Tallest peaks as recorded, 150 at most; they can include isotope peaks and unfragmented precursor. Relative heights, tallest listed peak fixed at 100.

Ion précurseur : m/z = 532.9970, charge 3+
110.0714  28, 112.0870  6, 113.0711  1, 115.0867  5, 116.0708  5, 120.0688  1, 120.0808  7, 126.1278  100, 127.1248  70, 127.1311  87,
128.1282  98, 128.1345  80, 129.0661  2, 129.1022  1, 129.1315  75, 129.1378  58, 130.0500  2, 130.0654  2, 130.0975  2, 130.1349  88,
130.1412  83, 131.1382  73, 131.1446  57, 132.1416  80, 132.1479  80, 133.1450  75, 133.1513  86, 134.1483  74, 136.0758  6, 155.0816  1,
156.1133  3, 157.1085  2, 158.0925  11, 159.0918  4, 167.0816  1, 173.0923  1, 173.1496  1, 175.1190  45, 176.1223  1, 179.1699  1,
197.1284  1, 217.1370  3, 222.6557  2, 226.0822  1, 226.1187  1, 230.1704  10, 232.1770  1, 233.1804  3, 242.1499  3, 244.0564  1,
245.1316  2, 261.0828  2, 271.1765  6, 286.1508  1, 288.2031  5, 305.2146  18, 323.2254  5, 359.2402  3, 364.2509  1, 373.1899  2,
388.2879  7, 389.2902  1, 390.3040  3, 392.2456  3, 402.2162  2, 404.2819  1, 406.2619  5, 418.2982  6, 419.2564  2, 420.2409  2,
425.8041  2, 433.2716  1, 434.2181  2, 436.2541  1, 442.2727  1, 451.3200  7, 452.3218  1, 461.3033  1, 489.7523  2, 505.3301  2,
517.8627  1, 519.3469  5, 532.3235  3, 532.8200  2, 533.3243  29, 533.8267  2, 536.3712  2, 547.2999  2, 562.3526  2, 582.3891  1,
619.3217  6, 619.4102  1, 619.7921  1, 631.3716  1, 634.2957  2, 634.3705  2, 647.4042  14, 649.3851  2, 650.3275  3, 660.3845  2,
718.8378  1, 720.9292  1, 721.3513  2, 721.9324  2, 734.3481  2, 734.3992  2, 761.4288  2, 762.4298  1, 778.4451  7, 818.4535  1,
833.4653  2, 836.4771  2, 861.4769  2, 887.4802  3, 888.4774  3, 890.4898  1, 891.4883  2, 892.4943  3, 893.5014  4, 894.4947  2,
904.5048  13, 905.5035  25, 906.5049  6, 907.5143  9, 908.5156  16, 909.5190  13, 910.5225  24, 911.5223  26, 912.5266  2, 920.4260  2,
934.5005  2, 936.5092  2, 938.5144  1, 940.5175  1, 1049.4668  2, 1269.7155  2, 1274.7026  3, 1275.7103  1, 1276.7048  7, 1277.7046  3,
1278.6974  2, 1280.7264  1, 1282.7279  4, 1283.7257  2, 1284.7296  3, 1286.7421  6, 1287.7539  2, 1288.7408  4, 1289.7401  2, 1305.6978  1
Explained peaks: 112.0870 immonium R-NH3, 126.1278 tag reporter, 127.1248 tag reporter, 127.1311 tag reporter, 128.1282 tag reporter, 128.1345 tag reporter, 129.1315 tag reporter, 129.1378 tag reporter, 130.1349 tag reporter, 130.1412 tag reporter, 131.1382 tag reporter, 131.1446 tag reporter, 132.1416 tag reporter, 132.1479 tag reporter, 133.1450 tag reporter, 133.1513 tag reporter, 134.1483 tag reporter, 157.1085 y1-H2O, 158.0925 y1-NH3, 175.1190 y1, 176.1223 y1 iso1, 286.1508 y2-NH3, 305.2146 whole tag, 390.3040 a1, 418.2982 b1, 425.8041 b2²⁺, 434.2181 y3, 517.8627 b4²⁺, 582.3891 b5²⁺, 634.2957 y5
Shortlist:
- [TMTpro]-LK[TMTpro]LAEMQR 90%
Modifications: a TMTpro tag on the N-terminus and a TMTpro tag on K2
Chemical formula: C58[13C]14H127N15[15N]4O18S
Explained intensity: 74%
Bonds covered: 6 of 7
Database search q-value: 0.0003
Source protein: SURP and G-patch domain-containing protein 2 (SUGP2, Q8IX01)
Species: Homo sapiens
Measured neutral mass: 1595.969 Da
Order not fixed by the main ion series: M6-Q7

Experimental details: The sample originates from Homo sapiens. The sample: strain: LNCaP; material: nuclear lysate. Proteolytic enzyme: trypsin. Acquisition: HCD on Orbitrap Exploris 480.